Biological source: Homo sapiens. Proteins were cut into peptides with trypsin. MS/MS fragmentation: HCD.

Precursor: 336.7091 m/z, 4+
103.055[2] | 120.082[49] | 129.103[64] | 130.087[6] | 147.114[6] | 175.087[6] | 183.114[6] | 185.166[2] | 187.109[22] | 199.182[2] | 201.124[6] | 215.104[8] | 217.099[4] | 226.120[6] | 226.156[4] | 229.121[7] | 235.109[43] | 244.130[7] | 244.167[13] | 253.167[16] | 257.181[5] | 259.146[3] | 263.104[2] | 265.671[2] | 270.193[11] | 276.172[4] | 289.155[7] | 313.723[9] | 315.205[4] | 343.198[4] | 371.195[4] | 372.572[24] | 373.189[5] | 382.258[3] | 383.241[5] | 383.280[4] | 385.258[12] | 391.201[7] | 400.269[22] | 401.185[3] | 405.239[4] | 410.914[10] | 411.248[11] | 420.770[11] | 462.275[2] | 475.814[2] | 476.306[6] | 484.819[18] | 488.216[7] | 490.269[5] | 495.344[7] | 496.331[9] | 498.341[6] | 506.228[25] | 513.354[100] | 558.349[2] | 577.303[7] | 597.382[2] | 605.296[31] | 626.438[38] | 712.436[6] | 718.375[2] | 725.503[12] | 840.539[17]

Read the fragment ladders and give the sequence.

The precursor appears at m/z 336.7091 with charge 4+; its neutral mass is 1342.807 Da.

With water plus a proton (19.018) as the starting point, the y ladder from the C-terminus reads:
y1 147.114: +128.096 = K
y2 244.167: +97.053 = P
y3 400.269: +156.102 = R
y4 513.354: +113.085 = L/I
y5 626.438: +113.084 = L/I
y6 725.503: +99.065 = V
y7 840.539: +115.036 = D
MH+ exceeds the last y ion by 503.28, corresponding to a stretch that the mass alone does not identify

b ions, from the N-terminus, starting at a proton (1.007):
b2 229.121: +228.114 = a gap consistent with D + L/I, or E + V
b ion 718.375: +489.254 = a stretch that the mass alone does not identify

Joining the ladders at b 229.121 and y 840.539: 275.16 = a gap consistent with F + K

The steps fix {228.114}{275.16}DVLLRPK, where a mass stands for residues that they leave open. Read L as L or I.

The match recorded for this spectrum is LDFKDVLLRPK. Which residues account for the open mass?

The gap of 228.114 is LD, calculated 228.111.
The gap of 275.16 is FK, calculated 275.163.
Peptide mass: 1342.797 Da (calculated).

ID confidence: almost certain
Marked peaks: y4 = 513.354, y1-18 = 129.103, F immonium = 120.082, int(DF-28) = 235.109, y5 = 626.438, int(DFKD) = 506.228, y9^3+ = 372.572, int(DV-28) = 187.109, y3 = 400.269, y8^2+ = 484.819, y7 = 840.539, y2 = 244.167, y6 = 725.503, y7^2+ = 420.770, int(LR) = 270.193, y10^3+ iso1 = 411.248, y10^3+ = 410.914, y4-17 = 496.331, y5^2+ = 313.723, int(DV) = 215.104, y4-18 = 495.344, int(DFK) = 391.201, b4-17^2+ = 244.130, b2 = 229.121, y8-17^2+ = 476.306, y1 = 147.114, y1-17 = 130.087, a2 = 201.124, y3-17 = 383.241, int(FKDV) = 490.269, y4^2+ = 257.181, y2-18 = 226.156, int(KDV) = 343.198, int(LLR) = 383.280, int(FK) = 276.172, y3-18 = 382.258, b6 = 718.375, y8-18^2+ = 475.814, y9^2+ = 558.349, int(DF) = 263.104